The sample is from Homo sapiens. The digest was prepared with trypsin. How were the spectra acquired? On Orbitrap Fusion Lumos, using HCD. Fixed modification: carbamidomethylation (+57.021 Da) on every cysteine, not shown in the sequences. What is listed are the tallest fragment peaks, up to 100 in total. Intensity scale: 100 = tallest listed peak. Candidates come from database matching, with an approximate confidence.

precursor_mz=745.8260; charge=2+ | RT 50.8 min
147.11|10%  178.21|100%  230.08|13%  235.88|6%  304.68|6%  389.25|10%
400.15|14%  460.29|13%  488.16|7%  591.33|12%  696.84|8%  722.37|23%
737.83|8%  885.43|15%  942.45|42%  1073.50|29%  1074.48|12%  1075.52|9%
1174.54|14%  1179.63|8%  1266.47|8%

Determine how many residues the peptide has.
12 residues long.

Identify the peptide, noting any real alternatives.
1) DNSTMGYMMAK[GG]K | very strong

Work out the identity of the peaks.
y7 (942.45), y8 (1073.50), y5 (722.37), y6 (885.43), y9 (1174.54), b4-H2O (400.15), b2 (230.08), y3 (460.29), y4 (591.33), y2 (389.25), y1 (147.11)

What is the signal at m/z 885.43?
m/z 885.43: y6, the last 6 residues (YMMAKK), charge 1+.

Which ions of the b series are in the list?
b2.

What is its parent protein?
Heat shock protein HSP 90-beta (HSP90AB1, P08238), residues 613 to 624; the same sequence is also encoded elsewhere (other genes: 1).

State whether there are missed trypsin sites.
Zero.